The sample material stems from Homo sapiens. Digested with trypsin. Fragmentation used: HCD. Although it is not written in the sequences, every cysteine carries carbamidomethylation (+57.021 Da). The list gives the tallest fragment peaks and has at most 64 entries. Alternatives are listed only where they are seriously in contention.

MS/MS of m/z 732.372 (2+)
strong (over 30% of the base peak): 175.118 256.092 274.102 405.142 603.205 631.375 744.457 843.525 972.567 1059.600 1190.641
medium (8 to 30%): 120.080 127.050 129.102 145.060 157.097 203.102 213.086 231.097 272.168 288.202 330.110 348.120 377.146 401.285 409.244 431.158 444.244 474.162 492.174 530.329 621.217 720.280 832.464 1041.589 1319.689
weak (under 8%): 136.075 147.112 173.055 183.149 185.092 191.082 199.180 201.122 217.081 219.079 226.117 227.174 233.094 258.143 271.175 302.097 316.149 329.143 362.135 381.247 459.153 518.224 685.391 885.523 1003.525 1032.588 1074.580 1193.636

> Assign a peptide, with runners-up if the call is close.
(+43.01)-TEMSEVLTEILR (99%)

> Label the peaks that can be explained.
145.060 b1, 175.118 y1, 199.180 IL-CO internal, 203.102 TE-CO internal, 213.086 TE-H2O internal, 217.081 SE internal, 219.079 MS internal, 227.174 IL internal, 231.097 TE internal, 256.092 b2-H2O, 271.175 y2-NH3, 274.102 b2, 288.202 y2, 316.149 SEV internal, 330.110 EMS-H2O internal, 348.120 EMS internal, 377.146 a3, 401.285 y3, 405.142 b3, 474.162 b4-H2O, 492.174 b4, 530.329 y4, 603.205 b5-H2O, 621.217 b5, 631.375 y5, 720.280 b6, 744.457 y6, 843.525 y7, 972.567 y8, 1041.589 y9-H2O, 1059.600 y9, 1190.641 y10, 1319.689 y11

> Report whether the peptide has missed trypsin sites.
None.

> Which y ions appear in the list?
y1, y2, y3, y4, y5, y6, y7, y8, y9, y10 and y11.

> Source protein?
Mitochondrial import inner membrane translocase subunit TIM44 (TIMM44, O43615), residues 294 to 305.

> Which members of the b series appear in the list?
b1, b2, b3, b4, b5 and b6.